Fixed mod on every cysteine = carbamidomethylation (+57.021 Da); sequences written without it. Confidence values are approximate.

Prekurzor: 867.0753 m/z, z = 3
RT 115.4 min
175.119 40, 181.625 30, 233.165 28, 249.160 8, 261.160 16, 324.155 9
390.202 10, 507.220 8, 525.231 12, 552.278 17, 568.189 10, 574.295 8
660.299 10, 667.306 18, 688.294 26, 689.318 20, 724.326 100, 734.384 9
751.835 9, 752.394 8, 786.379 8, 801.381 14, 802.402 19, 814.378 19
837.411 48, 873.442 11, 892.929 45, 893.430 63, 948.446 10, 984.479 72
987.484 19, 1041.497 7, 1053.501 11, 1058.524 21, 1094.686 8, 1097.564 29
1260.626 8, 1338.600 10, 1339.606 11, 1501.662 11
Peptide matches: {"LFEYGGFPPESN[+0.9840]YLFLGDYVDR": "75%", "LFEYGGFPPESNYLFLGDYVDR selected as M+1": "15%"}
A deamidated peptide is hard to tell from a heavier isotope of the unmodified one.
Identified fragments (best match):
175.119 40 [y1], 181.625 30 [unknown], 233.165 28 [a2], 249.160 8 [unknown], 261.160 16 [b2], 324.155 9 [internal PPE]
390.202 10 [b3], 507.220 8 [unknown], 525.231 12 [unknown], 552.278 17 [y4], 568.189 10 [unknown], 574.295 8 [unknown]
660.299 10 [unknown], 667.306 18 [b6], 688.294 26 [unknown], 689.318 20 [unknown], 724.326 100 [y6], 734.384 9 [unknown]
751.835 9 [unknown], 752.394 8 [unknown], 786.379 8 [a7], 801.381 14 [unknown], 802.402 19 [unknown], 814.378 19 [b7]
837.411 48 [y7], 873.442 11 [unknown], 892.929 45 [unknown], 893.430 63 [unknown], 948.446 10 [unknown], 984.479 72 [y8]
987.484 19 [unknown], 1041.497 7 [unknown], 1053.501 11 [unknown], 1058.524 21 [unknown], 1094.686 8 [unknown], 1097.564 29 [y9]
1260.626 8 [y10], 1338.600 10 [unknown], 1339.606 11 [unknown], 1501.662 11 [unknown]

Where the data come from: Biological source: Cricetulus griseus. The digestion used trypsin. The mass spectrometer used was Orbitrap Eclipse, with HCD as the fragmentation method.